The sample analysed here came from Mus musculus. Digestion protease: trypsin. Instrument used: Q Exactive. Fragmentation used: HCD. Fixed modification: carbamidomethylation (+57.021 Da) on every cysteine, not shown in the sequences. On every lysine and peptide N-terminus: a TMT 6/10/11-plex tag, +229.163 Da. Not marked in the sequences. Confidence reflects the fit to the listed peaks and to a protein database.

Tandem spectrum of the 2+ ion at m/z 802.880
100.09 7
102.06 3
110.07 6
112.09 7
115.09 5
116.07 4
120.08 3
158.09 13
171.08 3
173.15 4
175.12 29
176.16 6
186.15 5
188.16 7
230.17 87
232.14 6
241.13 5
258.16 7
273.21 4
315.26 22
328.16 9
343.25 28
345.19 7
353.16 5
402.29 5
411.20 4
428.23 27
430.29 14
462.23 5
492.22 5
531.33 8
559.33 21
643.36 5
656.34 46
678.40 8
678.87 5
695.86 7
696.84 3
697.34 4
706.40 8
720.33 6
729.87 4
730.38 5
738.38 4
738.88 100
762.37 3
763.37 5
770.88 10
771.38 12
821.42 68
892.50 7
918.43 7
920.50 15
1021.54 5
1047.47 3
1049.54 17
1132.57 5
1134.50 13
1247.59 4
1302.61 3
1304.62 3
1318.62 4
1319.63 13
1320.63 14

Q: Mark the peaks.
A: y1 175.12, b1 343.25, b2 430.29, b3 559.33, b4 706.40, b5 821.42, b6 920.50, b7 1049.54, y1-NH3 158.09, y2-CH4SO 258.16, y3-CH4SO 345.19, y4-CH4SO 492.22, y6-CH4SO 720.33, b8-CH4SO 1132.57, a1 315.26, a2 402.29, a3 531.33, a4 678.40, a6 892.50, a7 1021.54, precursor-CH4SO++ 770.88, E immonium 102.06, R-NH3 immonium 112.09, F immonium 120.08, cleaved tag 230.17, precursor-CH4SO++ M+1 771.38

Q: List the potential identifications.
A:
#1 LSEFDVEM[Oxidation]SM[Oxidation]R (firm, 99%)

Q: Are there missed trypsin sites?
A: None.